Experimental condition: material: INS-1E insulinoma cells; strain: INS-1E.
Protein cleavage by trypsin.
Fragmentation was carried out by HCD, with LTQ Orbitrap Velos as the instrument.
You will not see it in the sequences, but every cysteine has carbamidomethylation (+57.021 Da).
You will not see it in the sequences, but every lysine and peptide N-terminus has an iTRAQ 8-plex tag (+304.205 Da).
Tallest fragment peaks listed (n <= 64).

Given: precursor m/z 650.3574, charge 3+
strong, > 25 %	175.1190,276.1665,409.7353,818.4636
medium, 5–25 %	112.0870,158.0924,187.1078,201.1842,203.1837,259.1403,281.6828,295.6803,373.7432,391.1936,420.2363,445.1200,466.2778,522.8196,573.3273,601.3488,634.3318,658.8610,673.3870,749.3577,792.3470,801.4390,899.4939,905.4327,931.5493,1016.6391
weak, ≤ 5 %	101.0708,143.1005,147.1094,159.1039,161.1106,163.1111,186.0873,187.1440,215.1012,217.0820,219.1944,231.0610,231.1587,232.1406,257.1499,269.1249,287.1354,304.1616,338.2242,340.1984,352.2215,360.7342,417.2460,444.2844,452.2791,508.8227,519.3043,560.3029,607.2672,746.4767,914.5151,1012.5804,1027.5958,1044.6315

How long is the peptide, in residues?
Peptide length = 14 residues.

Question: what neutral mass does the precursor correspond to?
1948.050 Da. Working: subtract the proton mass 1.00728 from the m/z, then multiply by 3.

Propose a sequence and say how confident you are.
{"REIDLLLGQTDDTR": "99%"}

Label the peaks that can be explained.
409.7353 (b4 2+), 276.1665 (y2), 175.1190 (y1), 818.4636 (b4), 466.2778 (b5 2+), 792.3470 (y7), 931.5493 (b5), 158.0924 (y1-NH3), 801.4390 (b4-NH3), 295.6803 (b2 2+), 905.4327 (y8), 112.0870 (imm(R-NH3)), 391.1936 (y3), 259.1403 (y2-NH3), 573.3273 (b2-NH3), 522.8196 (b6 2+), 1016.6391 (a6), 1044.6315 (b6), 607.2672 (y5), 269.1249 (internal-GQT-H2O), 186.0873 (internal-GQ), 352.2215 (b3 2+), 231.1587 (b1 2+), 217.0820 (internal-TD), 231.0610 (internal-DD), 101.0708 (imm(Q)), 287.1354 (internal-GQT), 914.5151 (b5-NH3), 1027.5958 (b6-NH3)

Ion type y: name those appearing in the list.
y1, y2, y3, y5, y7 and y8.

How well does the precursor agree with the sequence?
Calculated m/z 650.3584 implies an error of -1.5 ppm.

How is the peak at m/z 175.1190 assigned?
At m/z 175.1190 the ion is y1, which denotes the last residue (R), charge 1+.